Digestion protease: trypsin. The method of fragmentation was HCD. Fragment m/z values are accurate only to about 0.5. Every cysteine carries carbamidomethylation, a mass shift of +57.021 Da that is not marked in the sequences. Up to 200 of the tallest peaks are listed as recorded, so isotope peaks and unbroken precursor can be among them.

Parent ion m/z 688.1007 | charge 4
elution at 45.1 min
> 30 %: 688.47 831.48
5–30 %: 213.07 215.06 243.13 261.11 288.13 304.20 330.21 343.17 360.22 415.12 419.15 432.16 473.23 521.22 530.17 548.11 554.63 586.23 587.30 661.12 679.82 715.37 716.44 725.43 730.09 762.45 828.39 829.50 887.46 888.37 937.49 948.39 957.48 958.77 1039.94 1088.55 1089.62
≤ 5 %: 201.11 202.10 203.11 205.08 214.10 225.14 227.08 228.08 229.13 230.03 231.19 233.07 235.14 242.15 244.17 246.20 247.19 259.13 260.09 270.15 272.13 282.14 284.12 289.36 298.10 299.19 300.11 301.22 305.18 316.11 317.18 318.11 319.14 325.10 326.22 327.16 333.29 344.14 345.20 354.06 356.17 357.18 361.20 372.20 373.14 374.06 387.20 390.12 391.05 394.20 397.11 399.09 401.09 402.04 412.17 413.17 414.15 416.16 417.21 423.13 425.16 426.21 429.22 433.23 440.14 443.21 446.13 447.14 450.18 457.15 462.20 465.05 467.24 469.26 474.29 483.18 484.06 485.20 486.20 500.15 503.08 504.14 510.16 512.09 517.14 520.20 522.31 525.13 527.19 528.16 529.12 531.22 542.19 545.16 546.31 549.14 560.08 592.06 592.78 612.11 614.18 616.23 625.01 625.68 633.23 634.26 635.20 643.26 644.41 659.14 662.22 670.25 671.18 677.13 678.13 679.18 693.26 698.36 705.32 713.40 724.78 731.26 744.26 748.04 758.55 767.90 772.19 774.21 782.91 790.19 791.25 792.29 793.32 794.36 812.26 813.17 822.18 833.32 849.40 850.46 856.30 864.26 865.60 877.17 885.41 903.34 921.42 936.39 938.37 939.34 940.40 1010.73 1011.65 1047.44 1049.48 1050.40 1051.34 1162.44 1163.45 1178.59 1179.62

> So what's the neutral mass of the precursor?
2748.374 Da, where the mass equals 4 times (m/z − 1.00728).

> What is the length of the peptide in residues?
Its length is 26 residues.

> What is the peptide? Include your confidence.
SNDDLQGFVIPDAKAEEAGSAIAFRK
Chance of being right: 98%

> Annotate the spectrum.
202.10: b(2) | 261.11: y(4)^2 | 317.18: b(3) | 415.12: b(4)-17 | 432.16: b(4) | 521.22: y(4) | 554.63: y(16)^3 | 887.46: y(17)^2 | 888.37: y(25)^3 | 937.49: y(18)^2 | 948.39: a(9) | 1178.59: y(11) | 1179.62: y(11) isotope

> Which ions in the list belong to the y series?
y4, y11, y16, y17, y18 and y25.

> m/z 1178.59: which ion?
You are looking at y(11) at m/z 1178.59, which corresponds to the last 11 residues (EEAGSAIAFRK), charge 1+.

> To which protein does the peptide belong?
Arginine-binding extracellular protein ArtP (artP, P54535), residues 197 to 222.